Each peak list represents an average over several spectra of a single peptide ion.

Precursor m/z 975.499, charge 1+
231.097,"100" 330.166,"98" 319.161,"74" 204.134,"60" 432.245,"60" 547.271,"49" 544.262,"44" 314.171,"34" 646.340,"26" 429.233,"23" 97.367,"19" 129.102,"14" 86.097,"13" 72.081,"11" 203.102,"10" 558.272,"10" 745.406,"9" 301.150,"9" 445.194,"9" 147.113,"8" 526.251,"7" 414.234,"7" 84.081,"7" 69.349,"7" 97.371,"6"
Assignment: TEVVDIDGK
Posterior probability: 99%
Other possibilities: none
Mods: none; Elemental formula: C41H70N10O17; Calculated mass: 974.4920 Da; Explained intensity: 93%; Bond coverage: 7 of 8; Protein: Flagellin (fliC, P04949); Location: 368-376; Protein's organism: Escherichia coli
Ion assignments: V immonium at 72.081, K-NH3 immonium at 84.081, L/I immonium at 86.097, y1-H2O+ at 129.102, y1+ at 147.113, a2+ at 203.102, y2+ at 204.134, b2+ at 231.097, y3-H2O+ at 301.150, internal-VVD at 314.171, y3+ at 319.161, b3+ at 330.166, y4-H2O+ at 414.234, b4+ at 429.233, y4+ at 432.245, b5-H2O+ at 526.251, b5+ at 544.262, y5+ at 547.271, y6+ at 646.340, y7+ at 745.406

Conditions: The sample originates from Escherichia coli. The experiment used HCD for fragmentation.